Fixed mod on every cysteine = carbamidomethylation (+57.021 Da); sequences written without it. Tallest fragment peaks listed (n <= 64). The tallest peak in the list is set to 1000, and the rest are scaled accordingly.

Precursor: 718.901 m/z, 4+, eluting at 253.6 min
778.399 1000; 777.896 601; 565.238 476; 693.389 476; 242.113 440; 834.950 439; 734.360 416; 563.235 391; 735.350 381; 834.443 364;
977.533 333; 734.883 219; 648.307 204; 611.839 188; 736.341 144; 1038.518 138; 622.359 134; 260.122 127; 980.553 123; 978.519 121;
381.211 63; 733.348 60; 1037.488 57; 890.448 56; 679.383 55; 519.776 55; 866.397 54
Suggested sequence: ISNVRPGQWIAIYGLGGLGNLALQYAK
Confidence: fairly high
Explained intensity: 30%
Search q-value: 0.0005
Source protein: alcohol dehydrogenase (adhP, Q88G86)
Location: 156-182
Protein's organism: Pseudomonas putida
Precursor neutral mass: 2871.575 Da
Order not fixed by the main ion series: I1-W9, I10-A11, I12-L15, G16-L18, G19-L21, L23-Q24, Y25-K27
Labelled peaks: 381.211 is y3 | 519.776 is b9^2 | 611.839 is b11^2 | 622.359 is y5 | 679.383 is y14-NH3^2 | 693.389 is y6 | 834.443 is b8-H2O | 834.950 is b15^2 | 977.533 is y9

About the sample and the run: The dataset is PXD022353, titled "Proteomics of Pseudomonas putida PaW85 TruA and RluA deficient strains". The biological source of the sample is Pseudomonas putida KT2440. Protein cleavage by trypsin. MS/MS acquired on LTQ Orbitrap XL.